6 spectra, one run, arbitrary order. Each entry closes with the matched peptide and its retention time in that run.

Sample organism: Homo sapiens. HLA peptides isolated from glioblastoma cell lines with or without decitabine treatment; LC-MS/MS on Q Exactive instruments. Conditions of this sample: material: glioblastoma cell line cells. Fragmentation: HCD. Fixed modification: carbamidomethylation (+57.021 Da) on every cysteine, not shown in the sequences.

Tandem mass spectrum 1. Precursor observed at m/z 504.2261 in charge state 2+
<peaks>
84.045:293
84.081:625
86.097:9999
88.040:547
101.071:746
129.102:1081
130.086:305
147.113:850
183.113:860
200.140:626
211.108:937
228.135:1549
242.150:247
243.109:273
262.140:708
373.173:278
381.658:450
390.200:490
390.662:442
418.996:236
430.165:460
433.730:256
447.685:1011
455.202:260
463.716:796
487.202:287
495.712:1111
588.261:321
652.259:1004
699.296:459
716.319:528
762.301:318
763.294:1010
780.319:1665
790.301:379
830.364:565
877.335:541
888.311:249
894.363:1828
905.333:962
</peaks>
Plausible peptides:
1. LNQM(ox)DQDK (secure, 99%)
Matched peaks: 86.097 imm(L/I), 894.363 y7, 780.319 y6, 228.135 b2, 495.712 precursor-NH3++, 129.102 y1-H2O, 447.685 y7++, 763.294 y6-NH3, 652.259 y5, 211.108 b2-NH3, 147.113 y1, 101.071 imm(Q), 262.140 y2, 200.140 a2, 84.081 imm(K-NH3), 830.364 y7-CH4SO, 88.040 imm(D), 877.335 y7-NH3, 716.319 y6-CH4SO, 390.200 y3, 381.658 y6-H2O++, 390.662 y6++, 588.261 y5-CH4SO, 130.086 y1-NH3, 84.045 imm(Q-NH3), 373.173 y3-NH3, 243.109 internal NQ
Recorded at 18.7 min

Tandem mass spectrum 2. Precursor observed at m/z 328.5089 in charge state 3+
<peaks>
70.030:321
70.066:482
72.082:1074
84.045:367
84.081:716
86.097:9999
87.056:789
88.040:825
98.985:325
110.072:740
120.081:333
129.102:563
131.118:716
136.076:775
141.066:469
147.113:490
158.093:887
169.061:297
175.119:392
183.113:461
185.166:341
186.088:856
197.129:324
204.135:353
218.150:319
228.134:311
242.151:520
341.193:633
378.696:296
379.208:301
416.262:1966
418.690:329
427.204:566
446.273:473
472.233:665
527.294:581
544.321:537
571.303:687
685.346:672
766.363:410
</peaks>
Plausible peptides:
1. LNANVMHGK (secure, 99%)
Matched peaks: 86.097 imm(L/I), 72.082 imm(V), 158.093 internal NA-CO, 186.088 internal NA, 87.056 imm(N), 110.072 imm(H), 84.081 imm(K-NH3), 571.303 y5, 685.346 y6, 472.233 y4, 341.193 y3, 427.204 y8-NH3++, 129.102 y1-H2O, 147.113 y1, 204.135 y2, 228.134 b2, 378.696 y7++
Recorded at 42.1 min

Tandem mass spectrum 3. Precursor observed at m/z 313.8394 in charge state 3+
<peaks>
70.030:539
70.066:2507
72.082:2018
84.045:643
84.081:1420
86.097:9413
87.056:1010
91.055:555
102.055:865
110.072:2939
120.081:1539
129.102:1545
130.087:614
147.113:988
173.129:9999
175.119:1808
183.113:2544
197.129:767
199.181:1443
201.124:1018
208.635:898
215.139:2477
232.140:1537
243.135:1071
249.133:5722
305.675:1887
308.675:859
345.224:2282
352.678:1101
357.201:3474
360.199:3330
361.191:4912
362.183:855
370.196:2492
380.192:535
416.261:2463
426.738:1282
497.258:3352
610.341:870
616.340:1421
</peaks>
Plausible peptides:
1. SLELHQGR (secure, 99%)
Matched peaks: 173.129 a2, 86.097 imm(L/I), 249.133 y4++, 361.191 y6-H2O++, 497.258 y4, 360.199 y3, 110.072 imm(H), 183.113 b2-H2O, 370.196 y6++, 215.139 internal LE-CO, 305.675 y5++, 175.119 y1, 232.140 y2, 426.738 y7++, 243.135 internal LE, 201.124 b2, 610.341 y5, 102.055 imm(E), 362.183 internal ELH-H2O, 84.045 imm(E-H2O), 380.192 internal ELH
Recorded at 40.0 min

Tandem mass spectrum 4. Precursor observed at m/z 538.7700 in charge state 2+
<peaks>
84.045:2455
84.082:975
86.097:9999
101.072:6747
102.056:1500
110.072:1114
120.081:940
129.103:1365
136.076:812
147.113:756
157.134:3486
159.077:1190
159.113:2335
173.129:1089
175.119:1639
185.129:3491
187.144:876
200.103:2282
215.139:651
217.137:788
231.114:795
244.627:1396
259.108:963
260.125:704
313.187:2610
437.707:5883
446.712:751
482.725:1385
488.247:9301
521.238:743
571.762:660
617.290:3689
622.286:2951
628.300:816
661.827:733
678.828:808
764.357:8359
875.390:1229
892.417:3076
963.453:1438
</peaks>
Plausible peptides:
1. LAQFEPSQ(deam)R (probable, 90%)
Matched peaks: 86.097 imm(L/I), 488.247 y4, 764.357 y6, 101.072 imm(Q), 437.707 y7-H2O++, 617.290 y5, 185.129 b2, 157.134 a2, 892.417 y7, 313.187 b3, 84.045 imm(E-H2O), 200.103 internal AQ, 175.119 y1, 102.056 imm(E), 963.453 y8, 244.627 y4++, 875.390 y7-NH3, 120.081 imm(F), 446.712 y7++
Recorded at 63.4 min

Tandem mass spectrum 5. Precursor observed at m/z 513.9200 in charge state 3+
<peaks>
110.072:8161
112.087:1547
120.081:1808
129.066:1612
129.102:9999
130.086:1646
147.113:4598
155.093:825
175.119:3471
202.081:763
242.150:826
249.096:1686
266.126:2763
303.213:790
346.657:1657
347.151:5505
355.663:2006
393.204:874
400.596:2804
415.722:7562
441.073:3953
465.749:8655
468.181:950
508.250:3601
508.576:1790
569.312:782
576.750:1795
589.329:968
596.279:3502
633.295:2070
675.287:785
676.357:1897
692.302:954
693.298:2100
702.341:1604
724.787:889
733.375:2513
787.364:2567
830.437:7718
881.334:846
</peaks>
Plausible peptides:
1. HQSDKNPGSSNLQK (probable, 90%)
Matched peaks: 129.102 y1-H2O, 110.072 imm(H), 830.437 y8, 415.722 y8++, 347.151 b6-NH3++, 147.113 y1, 508.250 precursor-NH3+++, 596.279 b5, 266.126 b2, 733.375 y7, 693.298 b6-NH3, 633.295 b12++, 355.663 b6++, 676.357 y6, 576.750 b11++, 249.096 b2-NH3, 346.657 b6-H2O++, 130.086 y1-NH3, 589.329 y5, 692.302 b6-H2O, 468.181 b4, 242.150 internal LQ, 202.081 internal SN
Recorded at 22.2 min

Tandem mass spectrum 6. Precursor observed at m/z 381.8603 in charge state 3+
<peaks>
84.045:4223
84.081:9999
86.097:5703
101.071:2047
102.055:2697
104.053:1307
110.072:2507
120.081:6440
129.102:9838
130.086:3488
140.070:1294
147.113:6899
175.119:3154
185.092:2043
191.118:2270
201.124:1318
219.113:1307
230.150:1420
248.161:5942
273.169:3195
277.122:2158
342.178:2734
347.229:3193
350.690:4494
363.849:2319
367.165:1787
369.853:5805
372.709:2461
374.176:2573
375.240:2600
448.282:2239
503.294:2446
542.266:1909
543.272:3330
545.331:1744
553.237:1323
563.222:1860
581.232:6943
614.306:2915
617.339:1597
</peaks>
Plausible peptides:
1. ETSHGSPTVTK (secure, 99%)
Matched peaks: 84.081 imm(K-NH3), 129.102 y1-H2O, 581.232 b6-H2O, 147.113 y1, 248.161 y2, 84.045 imm(E-H2O), 130.086 y1-NH3, 273.169 y5++, 347.229 y3, 102.055 a1, 110.072 imm(H), 448.282 y4, 545.331 y5, 230.150 y2-H2O
Recorded at 22.4 min